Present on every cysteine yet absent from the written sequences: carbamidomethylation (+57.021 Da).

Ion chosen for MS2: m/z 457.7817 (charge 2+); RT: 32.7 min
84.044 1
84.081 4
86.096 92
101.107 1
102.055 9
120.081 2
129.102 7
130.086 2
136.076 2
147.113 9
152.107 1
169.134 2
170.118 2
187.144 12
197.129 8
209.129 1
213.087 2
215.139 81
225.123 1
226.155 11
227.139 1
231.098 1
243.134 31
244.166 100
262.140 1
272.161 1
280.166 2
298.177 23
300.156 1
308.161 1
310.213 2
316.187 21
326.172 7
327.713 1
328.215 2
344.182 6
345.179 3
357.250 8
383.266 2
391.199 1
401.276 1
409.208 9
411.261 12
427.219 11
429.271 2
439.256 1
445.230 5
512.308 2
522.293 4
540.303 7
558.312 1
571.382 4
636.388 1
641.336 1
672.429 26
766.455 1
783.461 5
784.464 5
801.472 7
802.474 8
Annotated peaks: 147.113 -> y1 +K, 244.166 -> y2 +P, 357.250 -> y3 +I, 571.382 -> y5 +IT, 672.429 -> y6 +T, 801.472 -> y7 +E, 243.134 -> b2 +LE, 344.182 -> b3 +T, 558.312 -> b5 +IT, 129.102 -> y1-H2O, 130.086 -> y1-NH3, 226.155 -> y2-H2O, 227.139 -> y2-NH3, 327.713 -> y6-H2O^2, 783.461 -> y7-H2O, 225.123 -> b2-H2O, 326.172 -> b3-H2O, 439.256 -> b4-H2O, 540.303 -> b5-H2O, 215.139 -> a2, 316.187 -> a3, 213.087 -> int. ET-H2O, 231.098 -> int. ET, 429.271 -> int. TITI, 445.230 -> int. ETIT, 84.044 -> E-H2O immonium, 84.081 -> K-NH3 immonium, 86.096 -> L/I immonium, 101.107 -> K immonium, 102.055 -> E immonium
Top candidate: LETITIPK (0.99)
Elemental formula: C42H75N9O13
Theoretical neutral mass: 913.5484 Da
Mass error: +0.5 ppm
Intensity explained: 79%
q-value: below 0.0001
Protein: Cell surface protein (CUB97_10955, A0A2M8M4K3)
Location: 307-314
Order not shown by the fragments: I4-T5

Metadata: The sample was obtained from Prevotella intermedia ATCC 25611 = DSM 20706. Experimental condition: strain: ATCC 25611. Digest: trypsin. The measurements were made on Orbitrap Fusion Lumos.